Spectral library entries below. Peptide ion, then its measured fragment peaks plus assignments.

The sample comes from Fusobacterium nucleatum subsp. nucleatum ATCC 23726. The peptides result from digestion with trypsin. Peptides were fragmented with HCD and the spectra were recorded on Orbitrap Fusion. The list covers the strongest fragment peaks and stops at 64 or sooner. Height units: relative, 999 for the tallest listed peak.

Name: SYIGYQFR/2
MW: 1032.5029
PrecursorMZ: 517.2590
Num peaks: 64
101.07 42 imm. Q
102.06 14
104.05 41
110.07 37
120.08 48 imm. F
129.10 103
130.09 43
136.08 309 imm. Y
147.11 76
158.09 45 y1-NH3+
160.08 21
171.11 15 internal IG
173.13 38
175.12 115 y1+
178.09 80
181.10 13
183.11 18
187.14 20
193.10 41 internal GY-CO
201.12 47
204.13 21
221.09 31 internal GY
223.11 999 a2+
229.12 25
237.12 50
240.13 13
249.16 40
251.10 225 b2+
260.20 55
265.12 17
267.11 16
272.11 15
279.10 17
292.13 30 internal YQ
305.16 59 y2-NH3+
317.22 25
322.19 38 y2+
326.15 21
334.18 18 internal YIG
349.15 58 internal GYQ
351.20 15
359.21 14
375.22 21
408.14 25
415.21 34
416.19 23
433.22 31 y3-NH3+
450.25 47 y3+
455.19 42
501.32 21
504.27 23
568.27 22
613.31 94 y4+
616.34 25
632.36 23
653.31 26 y5-NH3+
659.31 15
667.33 15
670.33 630 y5+
696.33 24
763.41 17
766.39 18 y6-NH3+
782.36 16
783.42 353 y6+
Assignment confidence: very high, 99%

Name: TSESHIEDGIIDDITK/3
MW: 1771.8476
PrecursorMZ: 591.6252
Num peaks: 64
147.11 526 y1+
159.09 999
161.09 233 a2+
170.06 140
171.08 167 b2-H2O+
173.13 154
173.45 234
186.09 123
186.12 218
187.09 186
189.09 166 b2+
201.12 174
204.13 646
207.11 143
211.09 140
215.14 127
216.10 144
217.08 126
225.10 130
228.11 133
228.13 293
229.12 137
230.15 150 y2-H2O+
235.11 221
246.12 411
248.16 548 y2+
274.12 243
313.13 131
315.17 228
344.15 303 internal IDD
354.14 129 internal ESH
361.25 213 y3+
372.19 157
389.22 564
442.28 157
476.27 210 y4+
542.22 135 b5+
557.31 158
568.30 122
568.80 123
573.33 181
589.33 148
611.81 557
612.32 570
635.35 145
655.31 135 b6+
676.84 199
685.35 831
685.85 971
704.38 577 y6+
793.40 148
842.44 176
868.40 164
924.44 160
953.49 201
956.40 283 b9+
981.48 116
989.52 148 y9+
1038.50 160
1118.56 201 y10+
1166.56 123
1167.56 171
1223.60 116
1224.59 123
Assignment confidence: very high, 99%

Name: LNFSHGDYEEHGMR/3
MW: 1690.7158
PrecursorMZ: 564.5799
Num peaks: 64
147.11 251
173.45 50
175.12 97 y1+
183.11 116
185.16 53
195.09 76
197.10 42
200.14 35 a2+
208.07 31
211.11 87 b2-NH3+
225.10 146
228.13 184 b2+
229.12 50
234.12 71
242.19 36
244.17 43
250.62 158 y4++
260.20 277
262.12 47
306.14 50 y5-H2O++
310.12 64 internal HGD
315.15 31 y5++
343.17 75
354.16 36
363.18 248 y3+
371.23 94
389.24 45
410.84 62
461.20 57 y7++
472.22 47
483.21 28 y4-NH3+
488.31 27
492.20 30
500.24 236 y4+
529.24 87
547.22 81 y9++
556.31 29
556.80 34
606.75 40 y10-H2O++
614.33 102
615.75 255 y10++
625.30 42
629.28 161 y5+
632.75 49
642.32 431
659.27 100 y11++
713.40 163
731.27 49
741.39 350
758.33 100 y6+
771.35 28 b7+
789.82 40 y13++
842.44 236
853.41 56
870.43 999
917.46 56
921.39 142 y7+
955.52 135
983.52 163
1001.53 36
1036.42 97 y8+
1093.44 441 y9+
1230.50 42 y10+
1317.53 28 y11+
Assignment confidence: very high, 99%